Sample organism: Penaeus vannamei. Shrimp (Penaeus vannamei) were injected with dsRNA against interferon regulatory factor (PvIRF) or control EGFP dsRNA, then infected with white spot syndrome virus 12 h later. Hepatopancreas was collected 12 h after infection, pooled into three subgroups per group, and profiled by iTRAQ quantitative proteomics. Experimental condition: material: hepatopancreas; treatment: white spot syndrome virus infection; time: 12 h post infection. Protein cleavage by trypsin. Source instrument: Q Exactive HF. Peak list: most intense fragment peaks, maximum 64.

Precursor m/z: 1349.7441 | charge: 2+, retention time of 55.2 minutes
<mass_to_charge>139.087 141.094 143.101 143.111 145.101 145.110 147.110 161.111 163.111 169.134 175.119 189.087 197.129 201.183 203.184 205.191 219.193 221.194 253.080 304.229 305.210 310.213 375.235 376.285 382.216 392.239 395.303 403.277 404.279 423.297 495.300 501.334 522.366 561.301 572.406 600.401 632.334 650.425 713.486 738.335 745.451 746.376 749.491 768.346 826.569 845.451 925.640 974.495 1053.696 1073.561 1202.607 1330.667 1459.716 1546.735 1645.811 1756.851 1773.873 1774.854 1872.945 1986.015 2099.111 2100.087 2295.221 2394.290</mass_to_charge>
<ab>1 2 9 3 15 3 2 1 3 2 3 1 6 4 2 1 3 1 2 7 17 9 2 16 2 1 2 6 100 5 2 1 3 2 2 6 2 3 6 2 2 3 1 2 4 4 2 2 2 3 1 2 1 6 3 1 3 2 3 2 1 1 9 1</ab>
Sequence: (+304.21)-VPVIIVQVSEQEVEVNAGETVR
Confidence: firm
Alternatives: none found
PTMs: an iTRAQ 8-plex tag on the N-terminus
Chemical formula: C111[13C]7H200N31[15N]O39
Calculated monoisotopic mass: 2697.4856 Da
Share of listed intensity explained: 73%
Bonds covered: 19 of 21
Protein match: Putative basement membrane-specific heparan sulfate proteoglycan core protein isoform X11 (C7M84_005268, A0A3R7SUV3)
Position in protein: 812-833
Measured neutral mass: 2697.474 Da
Annotation: internal PV-CO 169.134 | y1+ 175.119 | internal PV 197.129 | cleaved tag 305.210 | internal PVI 310.213 | y3+ 375.235 | a1+ 376.285 | b1+ 404.279 | internal PVII 423.297 | b2+ 501.334 | internal PVIIV 522.366 | y5+ 561.301 | a3+ 572.406 | b3+ 600.401 | y6+ 632.334 | internal PVIIVQ 650.425 | b4+ 713.486 | y7+ 746.376 | b5+ 826.569 | y8+ 845.451 | b6+ 925.640 | y9+ 974.495 | b7+ 1053.696 | y10+ 1073.561 | y11+ 1202.607 | y12+ 1330.667 | y13+ 1459.716 | y14+ 1546.735 | y15+ 1645.811 | y16-NH3+ 1756.851 | y16+ 1773.873 | y17+ 1872.945 | y18+ 1986.015 | y19+ 2099.111 | y21+ 2295.221